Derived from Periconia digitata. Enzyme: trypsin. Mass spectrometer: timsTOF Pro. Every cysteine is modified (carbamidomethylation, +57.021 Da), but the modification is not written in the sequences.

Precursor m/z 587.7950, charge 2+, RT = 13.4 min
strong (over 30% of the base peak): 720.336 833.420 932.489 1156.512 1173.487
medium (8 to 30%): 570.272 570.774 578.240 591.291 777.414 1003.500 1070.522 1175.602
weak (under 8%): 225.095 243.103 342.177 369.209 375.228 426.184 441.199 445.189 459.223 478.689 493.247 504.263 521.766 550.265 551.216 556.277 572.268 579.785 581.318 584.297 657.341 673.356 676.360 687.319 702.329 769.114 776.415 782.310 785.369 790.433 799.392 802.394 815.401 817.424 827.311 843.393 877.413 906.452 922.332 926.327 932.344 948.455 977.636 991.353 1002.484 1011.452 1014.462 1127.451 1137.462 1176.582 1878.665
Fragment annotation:
ion	m/z
y3 +VEK	375.228
y4 +E	504.263
y5 +S	591.291
y6 +E	720.336
y7 +L	833.420
y8 +V	932.489
b2 +NQ	243.103
b3 +V	342.177
b5 +LE	584.297
y6-H2O	702.329
y7-H2O	815.401
y9-H2O++	521.766
b2-H2O	225.095
b9-NH3	1011.452
internal-ESEV	445.189
ID: NQVLESEVEK
ID confidence: 0.99
Calculated mass: 1173.5877 Da | Error: -10.5 ppm | Matched intensity: 42% | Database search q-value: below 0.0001 | Protein: Tropomyosin (PDIGIT_LOCUS14794, A0A9W4USX4) | Taxon: Periconia digitata | Neutral mass: 1173.575 Da